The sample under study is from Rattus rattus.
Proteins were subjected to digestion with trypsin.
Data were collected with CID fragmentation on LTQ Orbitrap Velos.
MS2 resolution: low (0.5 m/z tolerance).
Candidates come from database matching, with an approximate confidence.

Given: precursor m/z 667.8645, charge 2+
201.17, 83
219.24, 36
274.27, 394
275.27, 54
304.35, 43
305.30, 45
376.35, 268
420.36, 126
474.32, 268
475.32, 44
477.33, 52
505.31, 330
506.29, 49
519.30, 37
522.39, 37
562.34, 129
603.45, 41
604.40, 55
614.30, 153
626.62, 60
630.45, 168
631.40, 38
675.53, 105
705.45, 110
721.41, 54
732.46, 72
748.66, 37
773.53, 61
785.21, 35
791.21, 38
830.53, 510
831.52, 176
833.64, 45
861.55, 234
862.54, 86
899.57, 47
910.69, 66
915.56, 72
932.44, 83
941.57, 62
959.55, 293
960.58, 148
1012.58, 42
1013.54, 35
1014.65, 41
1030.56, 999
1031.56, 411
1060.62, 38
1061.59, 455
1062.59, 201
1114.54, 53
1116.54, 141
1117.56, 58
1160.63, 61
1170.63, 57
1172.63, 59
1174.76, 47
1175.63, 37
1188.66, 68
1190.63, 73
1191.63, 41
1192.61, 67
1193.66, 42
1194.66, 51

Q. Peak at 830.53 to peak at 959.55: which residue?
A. It works out to 129.02, which fits glutamate (E) (residue mass 129.04).

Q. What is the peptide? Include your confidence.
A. [+304.2054]-AEGLGEAEVR (firm)

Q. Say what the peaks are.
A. {"274.27": "y2", "474.32": "y4", "603.45": "y5", "773.53": "y7", "830.53": "y8", "959.55": "y9", "376.35": "b1", "505.31": "b2", "562.34": "b3", "675.53": "b4", "732.46": "b5", "861.55": "b6", "932.44": "b7", "1061.59": "b8", "1160.63": "b9", "941.57": "y9-H2O", "477.33": "a2", "475.32": "y4 isotope", "506.29": "b2 isotope", "831.52": "y8 isotope", "862.54": "b6 isotope", "960.58": "y9 isotope", "1062.59": "b8 isotope"}